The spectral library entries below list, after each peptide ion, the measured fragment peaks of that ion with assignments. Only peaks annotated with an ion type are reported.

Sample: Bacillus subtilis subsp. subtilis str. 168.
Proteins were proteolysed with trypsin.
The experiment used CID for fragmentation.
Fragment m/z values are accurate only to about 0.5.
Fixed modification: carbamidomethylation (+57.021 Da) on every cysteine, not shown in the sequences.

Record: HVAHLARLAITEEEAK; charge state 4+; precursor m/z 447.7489
209.17	18	a2
218.10	30	y2
223.17	9	b4^2
237.08	8	b2
290.23	8	b3-H2O
329.17	8	y3-H2O
458.28	8	y4-H2O
476.26	25	y4
485.42	100	b9^2
524.42	34	b14^3
541.97	96	b10^2
587.33	7	y5-H2O
592.39	21	b11^2
605.29	31	y5
606.22	7	y5 iso1
615.97	40	y11^2
656.88	31	b12^2
672.58	55	y12^2
706.39	31	y6
707.41	7	y6 iso1
721.59	43	b13^2
786.13	15	b14^2
Posterior probability: 0.99

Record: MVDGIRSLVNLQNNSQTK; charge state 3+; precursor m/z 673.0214
463.27	9	y4
486.30	7	b9^2
523.95	7	y9^2
543.53	12	b10^2
577.33	9	y5
600.06	26	b11^2
691.38	28	y6
692.41	9	y6 iso1
751.73	10	y13^2
778.14	8	b14^2
802.44	8	y7-NH3
819.45	24	y7
820.54	14	y7 iso1
836.77	12	y15^2
872.63	8	b8
885.36	32	b16^2
894.27	100	y16^2
932.61	7	y8
936.29	13	b17^2
943.74	14	y17^2
971.63	10	b9
1046.60	7	y9
1047.72	4	y9 iso1
1085.64	9	b10
1086.63	5	b10 iso1
Posterior probability: 0.99